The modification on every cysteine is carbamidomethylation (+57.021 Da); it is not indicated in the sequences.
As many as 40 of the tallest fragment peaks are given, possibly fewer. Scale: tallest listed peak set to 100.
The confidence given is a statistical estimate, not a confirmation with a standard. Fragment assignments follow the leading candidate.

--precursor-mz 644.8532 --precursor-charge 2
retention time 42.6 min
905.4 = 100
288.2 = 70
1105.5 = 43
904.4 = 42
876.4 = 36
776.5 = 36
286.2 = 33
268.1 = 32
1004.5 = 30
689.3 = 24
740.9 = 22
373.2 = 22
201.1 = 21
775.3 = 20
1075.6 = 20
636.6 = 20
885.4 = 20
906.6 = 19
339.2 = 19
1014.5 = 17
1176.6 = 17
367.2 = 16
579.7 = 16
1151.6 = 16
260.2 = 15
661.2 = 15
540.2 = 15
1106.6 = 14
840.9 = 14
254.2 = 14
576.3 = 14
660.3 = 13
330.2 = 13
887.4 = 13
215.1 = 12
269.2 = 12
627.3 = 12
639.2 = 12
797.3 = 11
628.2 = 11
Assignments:
m/z 260.2: y(2)
m/z 268.1: b(3)-H2O
m/z 286.2: b(3)
m/z 367.2: b(4)-H2O
m/z 373.2: y(3)
m/z 660.3: y(6)
m/z 775.3: y(7)
m/z 887.4: y(8)-NH3
m/z 904.4: y(8)
Sequence: LATVEDASELLK
Confidence: 0.99
Modifications: none
Chemical formula: C56H97N13O21
Error: -0.3 ppm
Bonds covered: 6 of 11
Protein match: S-alkylcysteine N-acetyltransferase (snaA, O34350)
Neutral mass: 1287.692 Da

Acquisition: The sample was obtained from Bacillus subtilis subsp. subtilis NCIB 3610 = ATCC 6051 = DSM 10. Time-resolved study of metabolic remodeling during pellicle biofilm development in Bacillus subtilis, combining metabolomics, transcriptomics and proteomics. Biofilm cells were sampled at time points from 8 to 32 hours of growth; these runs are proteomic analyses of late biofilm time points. Sample details: strain: NCIB 3610; material: pellicle biofilm cells; time: 28 h. Digest: trypsin. The fragments were produced by HCD. Low-resolution MS/MS; allow 0.5 m/z on fragment masses.